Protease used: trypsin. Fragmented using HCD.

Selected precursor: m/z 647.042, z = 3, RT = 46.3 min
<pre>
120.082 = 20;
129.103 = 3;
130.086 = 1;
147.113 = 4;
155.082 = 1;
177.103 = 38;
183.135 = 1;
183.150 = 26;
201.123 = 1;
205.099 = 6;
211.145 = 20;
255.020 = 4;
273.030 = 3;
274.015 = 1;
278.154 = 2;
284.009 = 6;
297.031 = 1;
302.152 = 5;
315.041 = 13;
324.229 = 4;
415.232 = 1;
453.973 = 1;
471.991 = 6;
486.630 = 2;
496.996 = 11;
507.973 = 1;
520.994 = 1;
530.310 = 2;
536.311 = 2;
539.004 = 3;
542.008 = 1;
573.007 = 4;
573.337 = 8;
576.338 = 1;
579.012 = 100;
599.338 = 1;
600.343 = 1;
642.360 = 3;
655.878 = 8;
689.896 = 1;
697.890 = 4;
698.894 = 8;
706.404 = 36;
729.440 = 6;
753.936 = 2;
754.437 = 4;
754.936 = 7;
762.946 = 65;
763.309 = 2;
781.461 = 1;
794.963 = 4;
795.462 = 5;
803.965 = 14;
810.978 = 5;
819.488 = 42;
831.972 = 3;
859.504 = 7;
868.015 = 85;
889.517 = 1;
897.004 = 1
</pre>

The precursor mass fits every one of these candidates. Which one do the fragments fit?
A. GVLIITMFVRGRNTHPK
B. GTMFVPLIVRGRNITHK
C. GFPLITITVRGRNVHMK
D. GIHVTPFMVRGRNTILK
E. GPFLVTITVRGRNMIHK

C, GFPLITITVRGRNVHMK.

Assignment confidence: near certain, 99%
Assignments:
120.082: Imm-F
129.103: y1-H2O
130.086: y1-NH3
147.113: y1
177.103: a2
183.150: internal PL-CO
201.123: internal TV
205.099: b2
211.145: internal PL
278.154: y2
302.152: b3
324.229: internal PLI
415.232: b4
579.012: y15+++
599.338: y10++
655.878: y11++
697.890: y12-NH3++
706.404: y12++
754.437: b14-NH3++
754.936: b14-NH3++ 13C
810.978: y14-NH3++
819.488: y14++
859.504: y15-NH3++
868.015: y15++
897.004: b16++